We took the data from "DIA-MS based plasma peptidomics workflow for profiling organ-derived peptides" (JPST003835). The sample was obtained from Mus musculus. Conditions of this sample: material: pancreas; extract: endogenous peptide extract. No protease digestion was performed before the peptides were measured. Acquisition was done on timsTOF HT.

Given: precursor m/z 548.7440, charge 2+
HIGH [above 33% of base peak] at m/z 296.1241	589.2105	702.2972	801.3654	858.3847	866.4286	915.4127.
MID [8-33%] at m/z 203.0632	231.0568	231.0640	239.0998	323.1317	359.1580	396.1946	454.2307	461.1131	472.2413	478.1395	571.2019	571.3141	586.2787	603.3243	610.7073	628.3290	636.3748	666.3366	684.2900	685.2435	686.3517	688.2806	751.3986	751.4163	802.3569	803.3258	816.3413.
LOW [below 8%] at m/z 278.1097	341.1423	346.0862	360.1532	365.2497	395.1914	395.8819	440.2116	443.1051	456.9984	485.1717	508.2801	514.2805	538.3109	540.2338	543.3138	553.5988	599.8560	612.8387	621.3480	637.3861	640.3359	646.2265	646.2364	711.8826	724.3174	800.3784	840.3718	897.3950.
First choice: DDDDKIVGGY, 99%
Formula: C46H69N11O20 | Mass error: +1.3 ppm | Measured neutral mass: 1095.473 Da
Fragment assignments: y_2 239.0998, y_3 296.1241, y_4 395.1914, y_5 508.2801, y_6 636.3748, y_7 751.3986, y_8 866.4286, b_2 231.0640, b_3 346.0862, b_4 461.1131, b_5 589.2105, b_6 702.2972, b_7 801.3654, b_8 858.3847, b_9 915.4127, b_4-H2O 443.1051, b_5-H2O 571.2019, b_6-H2O 684.2900, b_8-H2O 840.3718, b_9-H2O 897.3950, a_2 203.0632, p-NH3++ 540.2338, DDK internal 359.1580, DDKI internal 472.2413